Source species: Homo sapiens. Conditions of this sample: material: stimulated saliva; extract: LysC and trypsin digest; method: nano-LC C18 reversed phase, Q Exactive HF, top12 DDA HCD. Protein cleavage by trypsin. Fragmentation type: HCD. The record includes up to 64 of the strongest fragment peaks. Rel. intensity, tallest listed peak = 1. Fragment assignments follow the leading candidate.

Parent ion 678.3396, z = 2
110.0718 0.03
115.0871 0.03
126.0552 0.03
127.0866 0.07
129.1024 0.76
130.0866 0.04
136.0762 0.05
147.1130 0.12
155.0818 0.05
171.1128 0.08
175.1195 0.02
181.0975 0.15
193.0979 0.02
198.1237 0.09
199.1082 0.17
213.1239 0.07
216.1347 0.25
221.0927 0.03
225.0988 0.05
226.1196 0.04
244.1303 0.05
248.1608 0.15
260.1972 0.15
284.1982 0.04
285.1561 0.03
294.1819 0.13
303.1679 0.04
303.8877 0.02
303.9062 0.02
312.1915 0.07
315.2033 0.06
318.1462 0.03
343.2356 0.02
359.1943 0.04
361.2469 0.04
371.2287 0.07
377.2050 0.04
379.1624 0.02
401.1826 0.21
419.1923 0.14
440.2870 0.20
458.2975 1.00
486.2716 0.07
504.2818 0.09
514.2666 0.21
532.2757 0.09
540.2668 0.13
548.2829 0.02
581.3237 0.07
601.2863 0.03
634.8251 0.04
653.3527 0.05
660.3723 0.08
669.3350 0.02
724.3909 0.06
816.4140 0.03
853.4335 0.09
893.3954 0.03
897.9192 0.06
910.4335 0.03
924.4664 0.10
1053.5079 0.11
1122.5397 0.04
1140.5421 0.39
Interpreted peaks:
y1 +K: 147.1130
y2 +T: 248.1608
y3 +Q(deam): 377.2050
y4 +Y: 540.2668
y5 +L: 653.3527
y6 +A: 724.3909
y7 +E: 853.4335
y8 +A: 924.4664
y9 +E: 1053.5079
y10 +S: 1140.5421
y11++ +K: 634.8251
b2 +SK: 216.1347
b3 +S: 303.1679
b8: 816.4140
y1-H2O: 129.1024
y1-NH3: 130.0866
y3-H2O: 359.1943
y10-H2O: 1122.5397
b2-H2O: 198.1237
b2-NH3: 199.1082
b3-H2O: 285.1561
p-H2O++: 669.3350
imm(Y): 136.0762
Ranking:
  SKSEAEALYQ(deam)TK, 99%
Mods: deamidation on Q10 | Calculated mass: 1354.6616 Da | Mass error: +2.2 ppm | Cleavages seen: 11 of 11 | Protein match: Keratin, type II cytoskeletal 2 oral (KRT76, Q01546) | Residues: 368-379 | Taxon: Homo sapiens | Observed mass: 1354.665 Da | Stretches of unproven order: none